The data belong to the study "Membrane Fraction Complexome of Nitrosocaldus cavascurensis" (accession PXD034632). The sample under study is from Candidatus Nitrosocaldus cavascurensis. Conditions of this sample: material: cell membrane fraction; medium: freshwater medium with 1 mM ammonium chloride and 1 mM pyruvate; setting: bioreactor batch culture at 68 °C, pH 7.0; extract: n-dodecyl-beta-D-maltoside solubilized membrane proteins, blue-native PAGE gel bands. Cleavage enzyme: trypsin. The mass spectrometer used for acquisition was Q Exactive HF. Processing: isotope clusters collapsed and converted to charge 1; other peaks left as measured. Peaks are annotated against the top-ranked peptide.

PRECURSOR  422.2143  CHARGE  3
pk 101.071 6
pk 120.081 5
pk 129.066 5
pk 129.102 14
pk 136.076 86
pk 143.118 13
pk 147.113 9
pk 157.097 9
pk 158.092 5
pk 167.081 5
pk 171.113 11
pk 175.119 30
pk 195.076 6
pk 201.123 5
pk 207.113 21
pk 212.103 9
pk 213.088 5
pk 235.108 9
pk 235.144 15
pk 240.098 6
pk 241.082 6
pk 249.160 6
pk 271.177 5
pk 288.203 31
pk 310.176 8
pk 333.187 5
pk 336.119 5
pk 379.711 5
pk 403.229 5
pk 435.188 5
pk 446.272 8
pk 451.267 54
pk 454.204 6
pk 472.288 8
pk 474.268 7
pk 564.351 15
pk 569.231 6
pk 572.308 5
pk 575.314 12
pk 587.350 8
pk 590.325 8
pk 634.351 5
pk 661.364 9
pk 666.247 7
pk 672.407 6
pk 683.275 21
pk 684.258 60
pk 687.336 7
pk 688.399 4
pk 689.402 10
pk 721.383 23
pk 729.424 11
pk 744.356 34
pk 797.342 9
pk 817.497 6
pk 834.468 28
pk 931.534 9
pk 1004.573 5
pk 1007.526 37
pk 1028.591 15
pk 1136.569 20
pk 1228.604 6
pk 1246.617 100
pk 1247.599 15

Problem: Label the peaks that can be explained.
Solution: 175.119 y_1; 288.203 y_2; 451.267 y_3; 564.351 y_4; 1007.526 y_8; 1136.569 y_9; 158.092 y_1-NH3; 271.177 y_2-NH3; 661.364 y_5-H2O; 240.098 b_2-H2O; 241.082 b_2-NH3; 454.204 b_4-NH3; 569.231 b_5-NH3; 683.275 b_6-H2O; 684.258 b_6-NH3; 797.342 b_7-NH3; 101.071 a_1; 136.076 immonium Y

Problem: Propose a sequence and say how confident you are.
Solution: QEGRDDLYLR 99%